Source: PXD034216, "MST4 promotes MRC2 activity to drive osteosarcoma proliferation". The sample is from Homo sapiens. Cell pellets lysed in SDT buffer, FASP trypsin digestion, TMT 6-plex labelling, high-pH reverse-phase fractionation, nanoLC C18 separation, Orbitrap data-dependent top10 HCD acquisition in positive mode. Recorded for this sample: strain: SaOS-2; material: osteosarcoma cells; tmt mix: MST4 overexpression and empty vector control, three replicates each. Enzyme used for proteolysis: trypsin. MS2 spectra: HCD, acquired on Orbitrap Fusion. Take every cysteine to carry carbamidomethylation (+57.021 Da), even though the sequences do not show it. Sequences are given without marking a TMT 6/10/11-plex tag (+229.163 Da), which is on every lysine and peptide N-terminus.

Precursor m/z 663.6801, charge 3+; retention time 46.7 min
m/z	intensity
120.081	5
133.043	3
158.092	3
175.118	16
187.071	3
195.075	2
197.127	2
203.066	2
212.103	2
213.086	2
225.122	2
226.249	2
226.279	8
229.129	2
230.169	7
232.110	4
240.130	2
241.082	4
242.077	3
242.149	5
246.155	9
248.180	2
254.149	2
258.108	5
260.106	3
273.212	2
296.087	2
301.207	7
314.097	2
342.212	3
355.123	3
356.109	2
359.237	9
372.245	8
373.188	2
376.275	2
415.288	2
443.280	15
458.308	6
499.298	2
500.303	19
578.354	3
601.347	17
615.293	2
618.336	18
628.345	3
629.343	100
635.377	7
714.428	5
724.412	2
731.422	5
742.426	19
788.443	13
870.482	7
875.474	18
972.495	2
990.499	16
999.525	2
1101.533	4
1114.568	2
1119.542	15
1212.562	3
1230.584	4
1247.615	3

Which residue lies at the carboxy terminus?
Arginine [R].

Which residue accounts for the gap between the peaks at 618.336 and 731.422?
The step is 113.086; leucine or isoleucine (L/I) has residue mass 113.084 and matches it.

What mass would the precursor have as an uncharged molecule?
First m/z − 1.00728, then × 3: 1988.018 Da.

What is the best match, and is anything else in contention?
AAAGELQEDSGLCVLAR
ID confidence: 0.99

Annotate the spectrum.
175.12 = y1, 246.16 = y2, 359.24 = y3, 458.31 = y4, 618.34 = y5, 731.42 = y6, 788.44 = y7, 875.47 = y8, 990.50 = y9, 1119.54 = y10, 1247.62 = y11, 301.21 = b1, 372.25 = b2, 443.28 = b3, 500.30 = b4, 629.34 = b5, 742.43 = b6, 870.48 = b7, 999.53 = b8, 1114.57 = b9, 158.09 = y1-NH3, 229.13 = y2-NH3, 342.21 = y3-NH3, 972.50 = y9-H2O, 1101.53 = y10-H2O, 1230.58 = y11-NH3, 615.29 = y11-H2O++, 724.41 = b6-H2O, 273.21 = a1, 415.29 = a3, 601.35 = a5, 714.43 = a6, 187.07 = internal GE, 203.07 = internal DS, 232.11 = internal CV-CO, 242.15 = internal LQ, 258.11 = internal QE, 260.11 = internal CV, 373.19 = internal LCV, 133.04 = C(cam) immonium, 230.17 = cleaved tag